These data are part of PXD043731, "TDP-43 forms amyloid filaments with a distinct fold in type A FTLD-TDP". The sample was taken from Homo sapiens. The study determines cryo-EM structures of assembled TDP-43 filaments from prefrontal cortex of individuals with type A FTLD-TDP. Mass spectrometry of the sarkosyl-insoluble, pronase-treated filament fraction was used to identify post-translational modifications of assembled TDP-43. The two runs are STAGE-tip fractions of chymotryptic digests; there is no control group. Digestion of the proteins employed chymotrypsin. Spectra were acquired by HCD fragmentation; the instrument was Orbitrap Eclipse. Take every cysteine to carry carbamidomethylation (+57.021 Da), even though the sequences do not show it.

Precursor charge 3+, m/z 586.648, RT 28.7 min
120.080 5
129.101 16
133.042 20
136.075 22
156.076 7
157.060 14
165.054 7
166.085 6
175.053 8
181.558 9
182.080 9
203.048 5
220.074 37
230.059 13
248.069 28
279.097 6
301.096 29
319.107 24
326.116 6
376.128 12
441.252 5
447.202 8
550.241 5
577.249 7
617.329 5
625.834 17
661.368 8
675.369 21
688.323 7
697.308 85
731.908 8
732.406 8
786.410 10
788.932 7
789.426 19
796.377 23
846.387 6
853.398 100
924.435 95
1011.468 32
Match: LQSRSVDKQHAVINY - 0.90
Modified residues: none | Theoretical neutral mass: 1756.9220 Da | Bonds covered: 5 of 14 | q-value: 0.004 | Residues whose order the peaks leave open: L1-D7, K8-A11
Fragment annotation:
182.080	y1
786.410	b7
625.834	b11++
675.369	b12++
731.908	b13++
788.932	b14++
279.097	y2-NH3
136.075	Imm-Y
732.406	b13++ M+1